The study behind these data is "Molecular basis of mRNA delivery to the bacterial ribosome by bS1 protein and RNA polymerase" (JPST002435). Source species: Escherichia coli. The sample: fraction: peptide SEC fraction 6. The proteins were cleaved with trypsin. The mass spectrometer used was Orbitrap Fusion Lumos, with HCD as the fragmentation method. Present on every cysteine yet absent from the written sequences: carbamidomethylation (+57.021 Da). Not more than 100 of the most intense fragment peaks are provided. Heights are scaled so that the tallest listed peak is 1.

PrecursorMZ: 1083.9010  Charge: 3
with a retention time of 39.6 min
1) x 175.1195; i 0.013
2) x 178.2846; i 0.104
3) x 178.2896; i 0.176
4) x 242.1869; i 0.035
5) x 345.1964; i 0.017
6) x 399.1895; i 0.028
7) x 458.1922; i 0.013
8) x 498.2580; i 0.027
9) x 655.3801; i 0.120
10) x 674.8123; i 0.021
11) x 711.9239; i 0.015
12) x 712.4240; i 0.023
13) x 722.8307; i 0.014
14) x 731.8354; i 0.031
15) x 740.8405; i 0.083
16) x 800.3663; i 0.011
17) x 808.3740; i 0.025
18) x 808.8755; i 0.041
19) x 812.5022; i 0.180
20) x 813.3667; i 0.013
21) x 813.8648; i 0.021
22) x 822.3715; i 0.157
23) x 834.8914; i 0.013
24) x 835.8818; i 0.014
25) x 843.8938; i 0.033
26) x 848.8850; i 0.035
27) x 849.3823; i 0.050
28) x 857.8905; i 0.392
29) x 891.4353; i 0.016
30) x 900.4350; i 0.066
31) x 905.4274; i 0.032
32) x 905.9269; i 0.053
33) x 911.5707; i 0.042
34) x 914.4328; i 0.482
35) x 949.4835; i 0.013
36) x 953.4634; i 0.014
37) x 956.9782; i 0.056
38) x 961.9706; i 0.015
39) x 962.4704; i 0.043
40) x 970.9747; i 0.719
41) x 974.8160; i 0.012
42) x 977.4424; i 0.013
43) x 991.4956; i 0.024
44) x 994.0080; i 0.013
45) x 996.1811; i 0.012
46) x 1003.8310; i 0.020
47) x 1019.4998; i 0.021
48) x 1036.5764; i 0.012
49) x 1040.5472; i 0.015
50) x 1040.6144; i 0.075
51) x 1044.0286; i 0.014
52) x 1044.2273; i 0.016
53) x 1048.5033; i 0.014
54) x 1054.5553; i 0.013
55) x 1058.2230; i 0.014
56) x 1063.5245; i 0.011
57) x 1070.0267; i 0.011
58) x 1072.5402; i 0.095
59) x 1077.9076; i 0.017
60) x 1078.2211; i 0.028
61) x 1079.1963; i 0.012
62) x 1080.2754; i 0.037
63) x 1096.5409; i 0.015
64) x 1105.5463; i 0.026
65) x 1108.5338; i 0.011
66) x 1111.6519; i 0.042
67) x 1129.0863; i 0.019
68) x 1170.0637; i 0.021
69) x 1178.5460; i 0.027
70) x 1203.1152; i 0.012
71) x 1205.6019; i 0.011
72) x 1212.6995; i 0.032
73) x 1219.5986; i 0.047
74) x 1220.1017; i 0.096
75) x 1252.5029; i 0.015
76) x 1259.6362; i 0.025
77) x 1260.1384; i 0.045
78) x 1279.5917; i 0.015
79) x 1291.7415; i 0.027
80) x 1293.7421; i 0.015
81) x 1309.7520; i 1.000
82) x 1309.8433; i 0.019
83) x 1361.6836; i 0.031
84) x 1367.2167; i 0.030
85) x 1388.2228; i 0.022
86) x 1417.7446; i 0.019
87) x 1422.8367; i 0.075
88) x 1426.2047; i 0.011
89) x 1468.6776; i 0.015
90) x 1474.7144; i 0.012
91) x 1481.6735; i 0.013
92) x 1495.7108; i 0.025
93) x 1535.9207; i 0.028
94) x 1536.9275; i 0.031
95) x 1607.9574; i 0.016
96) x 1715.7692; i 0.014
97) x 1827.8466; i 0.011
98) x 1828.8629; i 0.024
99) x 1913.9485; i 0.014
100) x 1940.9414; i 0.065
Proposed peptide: HTRPLEEEADTSNYALIPTAEVPLTNLVR (prob. 99%)
Modified residues: none; Monoisotopic mass: 3248.6677 Da; Precursor error: +4.1 ppm; Bonds covered: 14 of 28; From protein: Serine--tRNA ligase (serS, P0A8L3); Protein's organism: Escherichia coli
Labelled peaks:
- y1, 175.1195
- PTAE internal, 399.1895
- PTAEV internal, 498.2580
- y12^2+, 655.3801
- b12-H2O^2+, 674.8123
- y13^2+, 711.9239
- y13^2+ iso1, 712.4240
- b13-H2O^2+, 731.8354
- b13^2+, 740.8405
- y7, 812.5022
- b14-H2O^2+, 813.3667
- b14-NH3^2+, 813.8648
- b14^2+, 822.3715
- b15-H2O^2+, 848.8850
- b15-NH3^2+, 849.3823
- b15^2+, 857.8905
- b16-H2O^2+, 905.4274
- b16-NH3^2+, 905.9269
- y8, 911.5707
- b16^2+, 914.4328
- b17-H2O^2+, 961.9706
- b17-NH3^2+, 962.4704
- b17^2+, 970.9747
- b18^2+, 1019.4998
- y19^2+, 1036.5764
- y9, 1040.6144
- b9, 1063.5245
- b19^2+, 1070.0267
- precursor-NH3^3+, 1078.2211
- b20-H2O^2+, 1096.5409
- b20^2+, 1105.5463
- y10, 1111.6519
- b21^2+, 1170.0637
- b10, 1178.5460
- y11, 1212.6995
- b22^2+, 1219.5986
- b22^2+ iso1, 1220.1017
- b11, 1279.5917
- y12-H2O, 1291.7415
- y12, 1309.7520
- y13, 1422.8367
- y14, 1535.9207
- y14 iso1, 1536.9275
- b16, 1827.8466
- b16 iso1, 1828.8629
- b17, 1940.9414